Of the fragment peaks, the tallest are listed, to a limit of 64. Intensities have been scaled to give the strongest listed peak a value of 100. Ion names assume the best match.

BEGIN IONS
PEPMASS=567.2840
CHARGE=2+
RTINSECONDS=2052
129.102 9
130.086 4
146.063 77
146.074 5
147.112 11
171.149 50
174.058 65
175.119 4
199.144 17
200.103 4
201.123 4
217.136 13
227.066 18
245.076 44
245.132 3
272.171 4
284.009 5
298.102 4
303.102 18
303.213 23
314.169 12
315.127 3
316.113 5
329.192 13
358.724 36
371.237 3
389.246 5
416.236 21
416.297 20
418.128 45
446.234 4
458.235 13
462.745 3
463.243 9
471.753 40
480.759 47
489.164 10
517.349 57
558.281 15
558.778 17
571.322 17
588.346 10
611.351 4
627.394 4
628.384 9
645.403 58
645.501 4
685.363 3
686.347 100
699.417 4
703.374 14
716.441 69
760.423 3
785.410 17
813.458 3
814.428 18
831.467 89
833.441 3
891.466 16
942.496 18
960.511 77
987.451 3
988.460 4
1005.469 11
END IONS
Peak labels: 147.11 is y1 +K | 303.21 is y2 +R | 416.30 is y3 +L | 517.35 is y4 +T | 645.40 is y5 +Q | 716.44 is y6 +A | 358.72 is y6^2 | 831.47 is y7 +D | 416.24 is y7^2 | 960.51 is y8 +E | 480.76 is y8^2 | 174.06 is b1 +(+42.01)-M | 303.10 is b2 +E | 418.13 is b3 +D | 489.16 is b4 +A | 987.45 is b8 | 129.10 is y1-H2O | 130.09 is y1-NH3 | 627.39 is y5-H2O | 699.42 is y6-NH3 | 813.46 is y7-H2O | 942.50 is y8-H2O | 471.75 is y8-H2O^2 | 146.06 is a1 | 558.28 is parent-H2O^2 | 200.10 is int AQ | 227.07 is int ED-H2O | 245.08 is int ED | 298.10 is int EDA-H2O | 315.13 is int DAQ | 316.11 is int EDA | 371.24 is int TLR | 558.78 is parent-H2O^2 13C
Peptide call: (+42.01)-MEDAQTLRK - very strong, 99%
Elemental formula: C46H80N14O17S; Calculated mass: 1132.5547 Da; Precursor error: -1.1 ppm; Intensity explained: 70%; Protein's organism: Homo sapiens

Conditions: Material from Homo sapiens was analysed. Peptides were fragmented with HCD.